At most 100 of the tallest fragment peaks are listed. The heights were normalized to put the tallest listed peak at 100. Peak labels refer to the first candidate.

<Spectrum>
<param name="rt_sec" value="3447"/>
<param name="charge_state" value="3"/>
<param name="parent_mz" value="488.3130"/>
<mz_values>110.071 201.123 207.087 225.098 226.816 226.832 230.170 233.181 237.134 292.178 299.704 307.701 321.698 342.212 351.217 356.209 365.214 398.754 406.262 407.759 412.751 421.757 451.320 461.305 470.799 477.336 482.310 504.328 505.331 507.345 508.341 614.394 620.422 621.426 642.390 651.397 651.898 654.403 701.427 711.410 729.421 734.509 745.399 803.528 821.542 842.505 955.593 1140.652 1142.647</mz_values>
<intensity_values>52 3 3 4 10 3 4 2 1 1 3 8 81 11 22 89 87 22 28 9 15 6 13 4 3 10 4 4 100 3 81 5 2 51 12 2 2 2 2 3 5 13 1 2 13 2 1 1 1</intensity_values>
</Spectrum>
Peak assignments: 451.320 y1; 508.341 y2; 621.426 y3; 734.509 y4; 821.542 y5; 406.262 b1; 505.331 b2; 642.390 b3; 321.698 b3^2; 729.421 b4; 365.214 b4^2; 842.505 b5; 421.757 b5^2; 955.593 b6; 803.528 y5-H2O; 470.799 y6-H2O^2; 711.410 b4-H2O; 356.209 b4-H2O^2; 412.751 b5-H2O^2; 477.336 a2; 614.394 a3; 701.427 a4; 482.310 prec-H2O^3; 201.123 internal SL; 207.087 internal HS-H2O; 225.098 internal HS; 237.134 internal VH; 110.071 immonium H
Candidate: [TMTpro]-TVHSLLGK[TMTpro], confident
Elemental formula: C54[13C]14H117N13[15N]4O17 | Precursor mass error: +0.5 ppm | Backbone bonds with an ion: 7 of 7 | Source protein: CTP synthase (pyrG, Q6MPP0) | Protein's organism: Bdellovibrio bacteriovorus | Measured neutral mass: 1461.917 Da

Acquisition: The analysed material came from Bdellovibrio bacteriovorus HD100. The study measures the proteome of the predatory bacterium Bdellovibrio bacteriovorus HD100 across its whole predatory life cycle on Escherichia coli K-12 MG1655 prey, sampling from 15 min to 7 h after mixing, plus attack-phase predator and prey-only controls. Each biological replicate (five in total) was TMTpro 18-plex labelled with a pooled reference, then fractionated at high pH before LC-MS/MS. Recorded for this sample: strain: HD100 and K-12 MG1655; material: cell pellet; genotype: wild type; medium: Ca/HEPES buffer. The proteins underwent trypsin digestion. Instrument of acquisition: Orbitrap Fusion Lumos.